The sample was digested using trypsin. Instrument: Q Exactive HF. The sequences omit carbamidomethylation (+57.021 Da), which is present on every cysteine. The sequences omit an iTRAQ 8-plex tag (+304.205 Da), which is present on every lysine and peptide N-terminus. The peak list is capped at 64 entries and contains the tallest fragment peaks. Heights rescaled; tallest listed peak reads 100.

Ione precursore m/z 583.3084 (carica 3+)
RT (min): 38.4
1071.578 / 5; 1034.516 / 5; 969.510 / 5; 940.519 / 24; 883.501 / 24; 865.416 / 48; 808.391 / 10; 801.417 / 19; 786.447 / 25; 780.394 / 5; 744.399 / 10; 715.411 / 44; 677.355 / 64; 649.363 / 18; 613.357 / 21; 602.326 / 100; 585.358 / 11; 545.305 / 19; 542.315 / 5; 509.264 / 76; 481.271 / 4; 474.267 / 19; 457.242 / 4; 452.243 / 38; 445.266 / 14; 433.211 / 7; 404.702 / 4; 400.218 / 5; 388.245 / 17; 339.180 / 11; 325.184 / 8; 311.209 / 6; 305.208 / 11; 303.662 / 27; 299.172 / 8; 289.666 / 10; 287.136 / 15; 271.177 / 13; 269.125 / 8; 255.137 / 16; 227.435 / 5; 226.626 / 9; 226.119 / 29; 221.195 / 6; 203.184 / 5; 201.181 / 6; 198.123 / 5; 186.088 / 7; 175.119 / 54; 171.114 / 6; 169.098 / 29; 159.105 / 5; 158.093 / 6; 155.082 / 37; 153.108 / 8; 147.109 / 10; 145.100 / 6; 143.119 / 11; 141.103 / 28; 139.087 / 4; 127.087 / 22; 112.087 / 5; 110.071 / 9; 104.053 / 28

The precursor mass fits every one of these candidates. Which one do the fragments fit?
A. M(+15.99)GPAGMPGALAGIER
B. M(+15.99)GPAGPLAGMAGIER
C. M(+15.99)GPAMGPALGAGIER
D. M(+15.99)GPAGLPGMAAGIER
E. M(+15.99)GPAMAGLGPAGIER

M(+15.99)GPAMGPALGAGIER, listed as C. b and y ions matched in the spectrum: 10 for A, 7 for B, 14 for C, 7 for D and 9 for E.

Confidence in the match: very high, 99%
Assigned peaks:
mz,ion
602.326,y6
509.264,b2
677.355,b4
175.119,y1
865.416,b6
715.411,y7
452.243,b1
155.082,internal GP
169.098,internal PA
226.119,internal GPA
104.053,M immonium
141.103,internal PA-CO
786.447,y8
940.519,y10
883.501,y9
127.087,internal GP-CO
613.357,b4-CH4SO
474.267,y4
545.305,y5
649.363,a4
287.136,y2-NH3
143.119,internal LG-CO
744.399,b5-CH4SO
808.391,b5
299.172,internal LGAG
186.088,internal GAG
171.114,internal LG
158.093,y1-NH3
112.087,R-NH3 immonium
400.218,y3-NH3
969.510,b8-CH4SO
1071.578,y11
481.271,a2
457.242,y4-NH3